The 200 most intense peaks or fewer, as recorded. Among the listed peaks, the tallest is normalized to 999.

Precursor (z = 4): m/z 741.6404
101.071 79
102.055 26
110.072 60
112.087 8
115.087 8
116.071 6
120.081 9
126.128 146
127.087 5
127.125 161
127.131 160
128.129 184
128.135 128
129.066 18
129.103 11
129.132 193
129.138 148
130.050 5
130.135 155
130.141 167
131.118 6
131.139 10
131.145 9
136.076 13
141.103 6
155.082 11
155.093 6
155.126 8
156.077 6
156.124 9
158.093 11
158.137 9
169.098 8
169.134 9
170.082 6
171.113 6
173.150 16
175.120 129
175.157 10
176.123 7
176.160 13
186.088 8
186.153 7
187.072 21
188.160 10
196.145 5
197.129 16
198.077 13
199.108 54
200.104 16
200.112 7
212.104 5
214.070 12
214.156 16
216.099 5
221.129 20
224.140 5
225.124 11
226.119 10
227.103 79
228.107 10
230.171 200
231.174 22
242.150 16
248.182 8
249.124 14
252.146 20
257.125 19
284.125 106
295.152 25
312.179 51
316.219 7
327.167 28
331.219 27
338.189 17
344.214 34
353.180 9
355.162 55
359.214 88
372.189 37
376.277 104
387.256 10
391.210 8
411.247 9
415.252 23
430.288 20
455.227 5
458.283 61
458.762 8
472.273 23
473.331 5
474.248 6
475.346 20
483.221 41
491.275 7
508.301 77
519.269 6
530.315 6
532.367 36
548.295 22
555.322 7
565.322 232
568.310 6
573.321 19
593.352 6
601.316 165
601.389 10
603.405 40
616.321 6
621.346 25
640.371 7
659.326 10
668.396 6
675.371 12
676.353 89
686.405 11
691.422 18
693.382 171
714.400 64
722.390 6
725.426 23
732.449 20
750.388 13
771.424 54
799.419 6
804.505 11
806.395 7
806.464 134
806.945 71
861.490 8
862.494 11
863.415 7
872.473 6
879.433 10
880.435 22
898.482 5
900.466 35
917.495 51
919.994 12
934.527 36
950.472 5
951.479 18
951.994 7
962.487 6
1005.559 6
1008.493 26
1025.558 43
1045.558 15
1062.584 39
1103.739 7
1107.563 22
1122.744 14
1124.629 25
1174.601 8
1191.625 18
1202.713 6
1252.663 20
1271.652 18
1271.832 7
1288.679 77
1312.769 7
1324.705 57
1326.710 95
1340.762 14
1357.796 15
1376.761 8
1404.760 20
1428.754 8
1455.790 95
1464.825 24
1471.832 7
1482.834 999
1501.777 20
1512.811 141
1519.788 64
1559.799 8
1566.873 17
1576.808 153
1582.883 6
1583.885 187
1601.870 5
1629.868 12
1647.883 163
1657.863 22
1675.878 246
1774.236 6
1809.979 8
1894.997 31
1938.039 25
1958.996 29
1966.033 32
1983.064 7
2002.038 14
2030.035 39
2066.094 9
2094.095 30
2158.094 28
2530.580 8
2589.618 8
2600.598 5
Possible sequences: {"(tmt)-NAGEIGEM(ox)K(tmt)DGVPEGAQLQGPVHR": "99%"}
Elemental formula: C120[13C]8H209N35[15N]2O41S; Explained intensity: 61%; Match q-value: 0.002; Organism: Homo sapiens; Stretches of unproven order: M8-K9
Peak annotations:
101.071 → imm(Q)
102.055 → imm(E)
110.072 → imm(H)
112.087 → imm(R-NH3)
126.128 → reporter ion
127.125 → reporter ion
127.131 → reporter ion
128.129 → reporter ion
128.135 → reporter ion
129.132 → reporter ion
129.138 → reporter ion
130.135 → reporter ion
130.141 → reporter ion
131.139 → reporter ion
131.145 → reporter ion
158.093 → y1-NH3+
175.120 → y1+
176.123 → y1+ isotope
230.171 → intact tag
231.174 → intact tag isotope
257.125 → internal GAQ
284.125 → internal PEG
295.152 → y2-NH3+
312.179 → y2+
316.219 → a1+
344.214 → b1+
355.162 → internal PEGA
387.256 → a2+
391.210 → internal GPVH
411.247 → y3+
415.252 → b2+
472.273 → b3+
483.221 → internal PEGAQ
491.275 → y4-NH3+
508.301 → y4+
530.315 → internal K(tmt)DG
548.295 → y5-NH3+
565.322 → y5+
573.321 → a4+
601.316 → b4+
676.353 → y6-NH3+
686.405 → a5+
693.382 → y6+
714.400 → b5+
771.424 → b6+
806.464 → y7+
872.473 → a7+
900.466 → b7+
917.495 → y8-NH3+
934.527 → y8+
1005.559 → y9+
1045.558 → y10-NH3+
1062.584 → y10+
1174.601 → y11-NH3+
1191.625 → y11+
1271.652 → y12-NH3+
1288.679 → y12+
1340.762 → b9-CH4SO+
1376.761 → a9+
1404.760 → b9+
1455.790 → b10-CH4SO+
1501.777 → b10-H2O+
1512.811 → b11-CH4SO+
1519.788 → b10+
1559.799 → y15+
1576.808 → b11+
1647.883 → a12+
1657.863 → b12-H2O+
1675.878 → b12+
1894.997 → b15-CH4SO+
1958.996 → b15+
1966.033 → b16-CH4SO+
2002.038 → a16+
2030.035 → b16+
2094.095 → b17-CH4SO+
2158.094 → b17+

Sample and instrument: The sample under study is from Homo sapiens. Human iPSC-derived alveolar epithelial type 2 cells (iAEC2s) engineered with a doxycycline-inducible oncogenic KRAS G12D cassette were used to model the earliest events of lung adenocarcinoma initiation. Dox-exposed and vehicle-exposed cells were compared by TMT-labelled deep proteomics and phosphoproteomics; all eight samples were pooled in one TMT set, so every run holds both conditions. The sample: strain: iPSC line with NKX2-1 GFP and SFTPC tdTomato reporters; material: iPSC-derived alveolar epithelial type 2 cells; genotype: doxycycline-inducible KRAS G12D in AAVS1; extract: whole proteome; tmt mix: doxycycline vs vehicle. Cleaved with trypsin. Acquired on Q Exactive HF-X. Fragment m/z values are singly charged equivalents where a charge could be assigned, and as recorded otherwise.